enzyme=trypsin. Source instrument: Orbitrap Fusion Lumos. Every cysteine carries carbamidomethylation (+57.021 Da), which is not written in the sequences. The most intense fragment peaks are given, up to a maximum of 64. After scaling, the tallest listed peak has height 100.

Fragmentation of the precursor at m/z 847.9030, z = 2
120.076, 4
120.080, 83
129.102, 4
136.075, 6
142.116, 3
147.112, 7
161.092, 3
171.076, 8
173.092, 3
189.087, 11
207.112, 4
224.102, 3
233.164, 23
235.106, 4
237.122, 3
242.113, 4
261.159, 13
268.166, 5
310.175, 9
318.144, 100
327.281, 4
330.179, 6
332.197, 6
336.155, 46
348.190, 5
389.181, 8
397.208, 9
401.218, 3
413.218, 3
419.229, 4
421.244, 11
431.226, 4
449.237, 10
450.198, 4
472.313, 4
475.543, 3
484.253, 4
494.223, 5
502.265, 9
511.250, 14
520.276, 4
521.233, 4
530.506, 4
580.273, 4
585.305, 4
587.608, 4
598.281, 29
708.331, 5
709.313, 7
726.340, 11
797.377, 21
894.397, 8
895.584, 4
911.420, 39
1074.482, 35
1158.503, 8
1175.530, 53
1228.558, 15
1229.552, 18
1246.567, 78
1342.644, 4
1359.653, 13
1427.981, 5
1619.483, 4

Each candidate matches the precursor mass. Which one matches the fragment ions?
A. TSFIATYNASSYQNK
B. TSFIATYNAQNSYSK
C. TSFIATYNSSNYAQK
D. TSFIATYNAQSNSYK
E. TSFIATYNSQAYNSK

D, i.e. TSFIATYNAQSNSYK. For the b and y ions, the match counts are 13 for A, 14 for B, 11 for C, 16 for D and 13 for E.

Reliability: confident, 99%
Fragment assignments: 120.080 is F immonium, 129.102 is y1-H2O, 136.075 is Y immonium, 147.112 is y1, 161.092 is a2, 171.076 is b2-H2O, 173.092 is int(AT), 189.087 is b2, 207.112 is int(SF-CO), 233.164 is int(FI-CO), 235.106 is int(SF), 261.159 is int(FI), 310.175 is y2, 318.144 is b3-H2O, 330.179 is int(SFI-H2O), 332.197 is int(FIA), 336.155 is b3, 348.190 is int(SFI), 397.208 is y3, 419.229 is int(SFIA), 421.244 is a4, 431.226 is b4-H2O, 449.237 is b4, 450.198 is int(ATYN), 494.223 is y4-NH3, 502.265 is b5-H2O, 511.250 is y4, 520.276 is b5, 580.273 is y5-H2O, 598.281 is y5, 708.331 is y6-H2O, 709.313 is y6-NH3, 726.340 is y6, 797.377 is y7, 894.397 is y8-NH3, 911.420 is y8, 1074.482 is y9, 1158.503 is y10-NH3, 1175.530 is y10, 1228.558 is y11-H2O, 1229.552 is y11-H2O isotope, 1246.567 is y11, 1359.653 is y12